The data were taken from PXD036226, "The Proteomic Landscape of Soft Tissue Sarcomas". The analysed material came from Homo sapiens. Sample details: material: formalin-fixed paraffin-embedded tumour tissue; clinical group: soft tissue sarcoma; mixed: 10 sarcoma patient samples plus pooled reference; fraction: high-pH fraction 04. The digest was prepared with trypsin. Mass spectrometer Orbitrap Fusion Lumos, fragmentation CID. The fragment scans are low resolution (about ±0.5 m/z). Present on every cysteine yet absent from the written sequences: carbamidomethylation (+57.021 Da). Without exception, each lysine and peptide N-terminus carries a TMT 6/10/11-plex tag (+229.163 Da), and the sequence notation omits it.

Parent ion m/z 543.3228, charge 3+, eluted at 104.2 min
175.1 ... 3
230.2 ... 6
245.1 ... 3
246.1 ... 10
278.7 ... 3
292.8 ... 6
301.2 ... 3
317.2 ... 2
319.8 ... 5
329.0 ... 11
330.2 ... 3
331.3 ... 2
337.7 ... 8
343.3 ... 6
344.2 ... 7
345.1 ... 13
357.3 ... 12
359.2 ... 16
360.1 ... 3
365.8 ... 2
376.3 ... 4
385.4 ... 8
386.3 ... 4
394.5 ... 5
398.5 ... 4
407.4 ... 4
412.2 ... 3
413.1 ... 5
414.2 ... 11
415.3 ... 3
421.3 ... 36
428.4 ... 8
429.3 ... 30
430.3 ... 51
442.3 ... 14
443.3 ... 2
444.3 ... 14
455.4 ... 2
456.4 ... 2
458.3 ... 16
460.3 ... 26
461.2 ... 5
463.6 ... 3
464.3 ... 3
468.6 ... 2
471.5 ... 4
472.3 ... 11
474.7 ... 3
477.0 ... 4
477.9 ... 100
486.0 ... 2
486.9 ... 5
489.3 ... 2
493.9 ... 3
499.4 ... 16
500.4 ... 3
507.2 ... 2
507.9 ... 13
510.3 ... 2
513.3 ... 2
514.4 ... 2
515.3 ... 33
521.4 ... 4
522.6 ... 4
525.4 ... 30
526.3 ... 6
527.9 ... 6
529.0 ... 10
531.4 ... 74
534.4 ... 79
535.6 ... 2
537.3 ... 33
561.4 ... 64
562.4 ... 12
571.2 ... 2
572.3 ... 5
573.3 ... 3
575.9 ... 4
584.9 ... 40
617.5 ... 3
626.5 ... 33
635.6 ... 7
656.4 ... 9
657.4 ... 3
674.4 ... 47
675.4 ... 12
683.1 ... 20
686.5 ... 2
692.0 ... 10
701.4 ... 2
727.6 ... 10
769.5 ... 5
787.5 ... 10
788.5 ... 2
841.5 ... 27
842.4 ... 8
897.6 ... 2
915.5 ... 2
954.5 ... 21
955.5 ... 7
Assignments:
- y5, 430.3
- y11, 954.5
- b1 +N, 344.2
- b3 +CG, 561.4
- b4 +L, 674.4
- b5 +I, 787.5
- b7 +AG, 915.5
- b7²⁺, 458.3
- y6-H2O, 525.4
- b4-H2O, 656.4
- b9-H2O²⁺, 534.4
- y10 or b6-NH3, 841.5
- prec-H2O³⁺, 537.3
- y6-H2O iso1, 526.3
- b3 iso1, 562.4
- b4 iso1, 675.4
- b5 iso1, 788.5
- y11 iso1, 955.5
Top hit: NCGLIAGAVIGAVLA, likely, 65%; else another sequence or form, long shot, 35%
Precursor neutral mass: 1626.947 Da